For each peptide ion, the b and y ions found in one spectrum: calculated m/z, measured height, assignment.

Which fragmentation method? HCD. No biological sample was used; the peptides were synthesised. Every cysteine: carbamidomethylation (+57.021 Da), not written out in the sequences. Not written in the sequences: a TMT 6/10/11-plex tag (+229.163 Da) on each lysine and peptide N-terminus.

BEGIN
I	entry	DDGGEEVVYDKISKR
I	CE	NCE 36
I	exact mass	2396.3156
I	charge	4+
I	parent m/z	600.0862
[175.119]=19 <y1>;
[266.692]=2 <y2^2>;
[310.208]=2 <y3^2>;
[345.197]=10 <b1>;
[363.922]=100 <y5^3>;
[366.750]=4 <y4^2>;
[402.264]=3 <y6^3>;
[456.619]=6 <y7^3>;
[460.224]=28 <b2>;
[489.641]=14 <y8^3>;
[517.246]=10 <b3>;
[522.664]=24 <y9^3>;
[545.379]=28 <y5^2>;
[565.678]=11 <y10^3>;
[574.267]=32 <b4>;
[602.893]=14 <y6^2>;
[608.693]=4 <y11^3>;
[619.409]=3 <y3>;
[627.700]=3 <y12^3>;
[646.707]=18 <y13^3>;
[684.424]=48 <y7^2>;
[685.049]=7 <y14^3>;
[703.310]=47 <b5>;
[733.958]=42 <y8^2>;
[741.742]=17 <b14^3>;
[783.493]=13 <y9^2>;
[832.352]=53 <b6>;
[848.014]=4 <y10^2>;
[931.421]=15 <b7>;
[969.557]=2 <y13^2>;
[1027.070]=2 <y14^2>;
[1030.489]=4 <b8>;
[1308.579]=4 <b10>
END

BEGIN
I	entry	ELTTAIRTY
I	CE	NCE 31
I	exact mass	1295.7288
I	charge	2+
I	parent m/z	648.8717
[182.081]=40 <y1>;
[283.129]=23 <y2>;
[359.213]=51 <b1>;
[439.230]=11 <y3>;
[472.297]=24 <b2>;
[507.811]=91 <b7^2>;
[573.345]=19 <b3>;
[623.351]=11 <y5>;
[674.392]=39 <b4>;
[724.399]=19 <y6>;
[745.429]=100 <b5>;
[825.446]=33 <y7>;
[858.513]=51 <b6>;
[938.531]=69 <y8>
END

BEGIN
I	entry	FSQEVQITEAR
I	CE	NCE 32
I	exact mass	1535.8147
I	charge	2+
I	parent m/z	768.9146
[175.119]=45 <y1>;
[246.156]=100 <y2>;
[375.199]=6 <y3>;
[377.239]=47 <b1>;
[464.271]=19 <b2>;
[476.246]=13 <y4>;
[589.330]=10 <y5>;
[592.329]=22 <b3>;
[717.389]=16 <y6>;
[721.372]=73 <b4>;
[816.457]=36 <y7>;
[820.440]=53 <b5>;
[945.500]=16 <y8>;
[948.499]=70 <b6>;
[1061.583]=32 <b7>;
[1073.559]=17 <y9>;
[1160.591]=69 <y10>;
[1162.631]=15 <b8>;
[1291.673]=34 <b9>;
[1362.710]=19 <b10>
END

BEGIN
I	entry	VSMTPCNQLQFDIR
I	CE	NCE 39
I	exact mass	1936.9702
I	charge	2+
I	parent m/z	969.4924
[175.119]=27 <y1>;
[288.203]=100 <y2>;
[329.239]=25 <b1>;
[403.230]=3 <y3>;
[416.271]=26 <b2>;
[547.311]=18 <b3>;
[550.298]=2 <y4>;
[648.359]=24 <b4>;
[678.357]=2 <y5>;
[791.441]=2 <y6>;
[905.442]=3 <b6>;
[919.500]=2 <y7>;
[1019.485]=2 <b7>;
[1147.544]=3 <b8>;
[1290.626]=7 <y10>;
[1391.674]=1 <y11>;
[1609.746]=2 <y13>
END

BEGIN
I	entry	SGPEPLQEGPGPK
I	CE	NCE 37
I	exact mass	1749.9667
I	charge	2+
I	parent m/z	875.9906
[317.202]=36 <b1>;
[374.224]=30 <b2>;
[376.276]=8 <y1>;
[471.276]=8 <b3>;
[473.328]=53 <y2>;
[530.350]=16 <y3>;
[576.335]=7 <y9^2>;
[600.319]=95 <b4>;
[627.403]=73 <y4>;
[684.424]=100 <y5>;
[689.382]=1 <y11^2>;
[697.372]=13 <b5>;
[717.893]=2 <y12^2>;
[810.456]=26 <b6>;
[813.467]=31 <y6>;
[938.514]=29 <b7>;
[941.525]=16 <y7>;
[1054.609]=5 <y8>;
[1067.557]=31 <b8>;
[1124.578]=19 <b9>;
[1151.662]=42 <y9>;
[1221.631]=2 <b10>;
[1278.653]=9 <b11>;
[1280.705]=2 <y10>;
[1377.758]=5 <y11>;
[1434.779]=8 <y12>
END

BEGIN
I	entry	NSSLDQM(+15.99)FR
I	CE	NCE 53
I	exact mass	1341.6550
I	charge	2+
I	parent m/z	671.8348
[175.119]=100 <y1>;
[322.187]=30 <y2>;
[344.213]=46 <b1>;
[431.245]=31 <b2>;
[518.277]=60 <b3>;
[631.361]=13 <b4>;
[746.388]=42 <b5>;
[874.447]=5 <b6>
END

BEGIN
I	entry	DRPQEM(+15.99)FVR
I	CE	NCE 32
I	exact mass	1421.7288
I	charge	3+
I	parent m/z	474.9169
[175.119]=100 <y1>;
[211.132]=2 <y3^2>;
[251.153]=38 <b2^2>;
[274.187]=13 <y2>;
[299.679]=11 <b3^2>;
[345.197]=17 <b1>;
[363.708]=7 <b4^2>;
[421.256]=35 <y3>;
[428.230]=43 <b5^2>;
[461.726]=3 <y7^2>;
[501.298]=5 <b2>;
[501.747]=31 <b6^2>;
[539.777]=3 <y8^2>;
[568.291]=13 <y4>;
[575.282]=32 <b7^2>;
[598.351]=18 <b3>;
[624.816]=16 <b8^2>;
[697.334]=9 <y5>;
[825.392]=2 <y6>;
[922.445]=6 <y7>
END

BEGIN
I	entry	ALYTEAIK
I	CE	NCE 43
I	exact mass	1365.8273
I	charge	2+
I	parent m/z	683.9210
[301.207]=100 <b1>;
[376.276]=57 <y1>;
[414.291]=75 <b2>;
[489.360]=23 <y2>;
[560.397]=37 <y3>;
[577.355]=43 <b3>;
[678.402]=30 <b4>;
[689.440]=19 <y4>;
[790.487]=22 <y5>;
[807.445]=61 <b5>;
[878.482]=41 <b6>;
[953.551]=16 <y6>;
[991.566]=11 <b7>;
[1066.635]=6 <y7>
END

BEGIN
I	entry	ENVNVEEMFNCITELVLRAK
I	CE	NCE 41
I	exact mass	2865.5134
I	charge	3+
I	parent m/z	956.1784
[359.213]=53 <b1>;
[376.276]=54 <y1>;
[447.313]=32 <y2>;
[464.829]=17 <y6^2>;
[473.256]=84 <b2>;
[572.324]=48 <b3>;
[603.414]=8 <y3>;
[686.367]=100 <b4>;
[716.498]=14 <y4>;
[785.435]=47 <b5>;
[815.566]=9 <y5>;
[914.478]=35 <b6>;
[928.651]=19 <y6>;
[1043.521]=40 <b7>;
[1057.693]=7 <y7>;
[1158.741]=28 <y8>;
[1174.561]=14 <b8>;
[1431.855]=7 <y10>;
[1545.898]=6 <y11>
END

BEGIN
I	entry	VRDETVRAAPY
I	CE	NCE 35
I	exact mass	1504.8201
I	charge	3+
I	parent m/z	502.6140
[182.081]=16 <y1>;
[243.174]=12 <b2^2>;
[279.134]=100 <y2>;
[300.687]=43 <b3^2>;
[329.239]=4 <b1>;
[350.171]=3 <y3>;
[365.208]=26 <b4^2>;
[415.732]=8 <b5^2>;
[421.208]=4 <y4>;
[465.266]=8 <b6^2>;
[543.317]=6 <b7^2>;
[577.309]=5 <y5>;
[578.835]=5 <b8^2>;
[589.302]=1 <y10^2>;
[600.367]=10 <b3>;
[614.354]=8 <b9^2>;
[777.425]=14 <y7>;
[906.468]=9 <y8>;
[1021.495]=3 <y9>
END